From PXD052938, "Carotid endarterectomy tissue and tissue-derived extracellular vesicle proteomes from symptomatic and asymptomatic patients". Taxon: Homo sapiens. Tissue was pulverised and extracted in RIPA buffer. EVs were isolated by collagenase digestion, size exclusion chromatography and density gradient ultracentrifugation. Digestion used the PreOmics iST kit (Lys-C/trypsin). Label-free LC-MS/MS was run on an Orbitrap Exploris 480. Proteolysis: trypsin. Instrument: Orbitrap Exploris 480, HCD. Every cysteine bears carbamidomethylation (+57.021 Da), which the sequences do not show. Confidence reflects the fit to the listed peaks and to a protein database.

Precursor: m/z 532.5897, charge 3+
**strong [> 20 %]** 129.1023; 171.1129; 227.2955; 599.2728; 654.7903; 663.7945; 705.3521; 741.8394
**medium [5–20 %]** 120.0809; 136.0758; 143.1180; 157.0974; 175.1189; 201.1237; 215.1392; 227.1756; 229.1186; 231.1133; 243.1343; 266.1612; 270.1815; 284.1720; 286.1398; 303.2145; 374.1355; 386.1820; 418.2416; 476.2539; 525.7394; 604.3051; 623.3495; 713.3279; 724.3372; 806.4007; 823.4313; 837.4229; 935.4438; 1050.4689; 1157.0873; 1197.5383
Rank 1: LGVEFDETTADDRK
Match probability: 99%
Elemental formula: C67H106N18O27; Error: -0.1 ppm; Share of listed intensity explained: 60%; Organism: Homo sapiens; Order taken from the database: A10-D11, R13-K14
Fragment matches:
* 741.8394 = y13^2
* 599.2728 = y10^2
* 663.7945 = y11^2
* 129.1023 = y1-18
* 705.3521 = y6
* 654.7903 = y11-18^2
* 171.1129 = b2
* 806.4007 = y7
* 201.1237 = int. VE-28
* 935.4438 = y8
* 157.0974 = int. GV
* 1050.4689 = y9
* 120.0809 = F immonium
* 418.2416 = y3
* 229.1186 = int. VE
* 604.3051 = y5
* 1197.5383 = y10
* 525.7394 = y9^2
* 713.3279 = y12^2
* 143.1180 = a2
* 303.2145 = y2
* 286.1398 = int. GVE
* 270.1815 = b3